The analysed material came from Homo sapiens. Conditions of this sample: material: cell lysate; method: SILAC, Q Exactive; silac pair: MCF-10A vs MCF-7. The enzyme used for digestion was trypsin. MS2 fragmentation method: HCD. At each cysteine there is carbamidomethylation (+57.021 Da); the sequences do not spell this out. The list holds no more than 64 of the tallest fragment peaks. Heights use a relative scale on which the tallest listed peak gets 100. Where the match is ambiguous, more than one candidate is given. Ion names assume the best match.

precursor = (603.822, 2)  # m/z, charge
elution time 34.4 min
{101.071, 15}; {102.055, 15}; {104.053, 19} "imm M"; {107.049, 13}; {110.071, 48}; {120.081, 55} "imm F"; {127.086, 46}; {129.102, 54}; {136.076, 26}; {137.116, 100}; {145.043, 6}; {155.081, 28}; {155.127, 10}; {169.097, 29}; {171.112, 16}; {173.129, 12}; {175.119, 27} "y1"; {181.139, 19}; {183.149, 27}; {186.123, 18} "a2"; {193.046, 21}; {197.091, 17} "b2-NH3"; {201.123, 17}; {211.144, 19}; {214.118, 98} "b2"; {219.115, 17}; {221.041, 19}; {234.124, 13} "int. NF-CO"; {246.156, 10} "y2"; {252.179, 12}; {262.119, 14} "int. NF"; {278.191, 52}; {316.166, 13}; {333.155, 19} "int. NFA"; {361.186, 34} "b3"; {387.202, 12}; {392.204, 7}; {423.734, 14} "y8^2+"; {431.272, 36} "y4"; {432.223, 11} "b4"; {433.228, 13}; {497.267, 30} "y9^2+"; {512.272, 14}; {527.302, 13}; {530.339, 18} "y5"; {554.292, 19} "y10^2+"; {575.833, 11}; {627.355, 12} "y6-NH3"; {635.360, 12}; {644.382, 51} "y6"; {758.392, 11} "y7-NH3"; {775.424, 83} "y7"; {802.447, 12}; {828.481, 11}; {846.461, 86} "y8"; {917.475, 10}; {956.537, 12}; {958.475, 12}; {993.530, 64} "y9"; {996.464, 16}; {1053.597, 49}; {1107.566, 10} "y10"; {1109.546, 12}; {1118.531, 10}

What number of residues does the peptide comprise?
A total of 11 residues.

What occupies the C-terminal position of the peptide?
Arginine (R).

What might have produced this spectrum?
VNFAMNVGKAR
ID confidence: 99%

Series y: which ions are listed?
y1, y2, y4, y5, y6, y7, y8, y9 and y10.